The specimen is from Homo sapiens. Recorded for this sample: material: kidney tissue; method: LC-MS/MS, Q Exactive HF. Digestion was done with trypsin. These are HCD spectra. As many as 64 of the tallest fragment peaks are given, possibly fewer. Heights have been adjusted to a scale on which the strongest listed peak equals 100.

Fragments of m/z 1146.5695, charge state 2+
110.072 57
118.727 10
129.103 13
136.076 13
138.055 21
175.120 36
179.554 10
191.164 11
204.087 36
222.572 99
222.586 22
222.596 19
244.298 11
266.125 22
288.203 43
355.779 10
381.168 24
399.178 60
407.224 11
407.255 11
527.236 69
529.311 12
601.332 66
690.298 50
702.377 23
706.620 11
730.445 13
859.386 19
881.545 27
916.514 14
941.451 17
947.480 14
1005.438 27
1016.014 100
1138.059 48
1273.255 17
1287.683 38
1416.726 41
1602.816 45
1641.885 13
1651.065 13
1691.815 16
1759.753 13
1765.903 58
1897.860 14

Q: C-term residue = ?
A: It is arginine (R).

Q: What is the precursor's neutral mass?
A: Result 2291.124 Da; calc: (m/z − 1.00728) × 2.

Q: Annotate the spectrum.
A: 175.120 [y1] | 288.203 [y2] | 601.332 [y5] | 702.377 [y6] | 916.514 [y8] | 1287.683 [y12] | 1416.726 [y13] | 1602.816 [y15] | 1765.903 [y16] | 947.480 [y17(2+)] | 1016.014 [y18(2+)] | 399.178 [b3] | 527.236 [b4] | 690.298 [b5] | 1005.438 [b8] | 1691.815 [b15] | 381.168 [b3-18] | 859.386 [b7-17] | 1138.059 [parent-17(2+)] | 266.125 [internal HQ] | 110.072 [Imm-H] | 136.076 [Imm-Y]

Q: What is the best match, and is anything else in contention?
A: NFHQYSVEGGKETLTPSELR, probability 0.99

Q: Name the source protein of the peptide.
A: Protein S100-A14 (S100A14, Q9HCY8), residues 28 to 47.

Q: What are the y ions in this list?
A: y1, y2, y5, y6, y8, y12, y13, y15, y16, y17 and y18.

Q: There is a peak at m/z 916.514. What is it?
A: Peak at m/z 916.514, assigned y8: the last 8 residues (TLTPSELR), charge 1+.

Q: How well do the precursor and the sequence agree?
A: Theoretical m/z 1146.5664; mass error +2.7 ppm.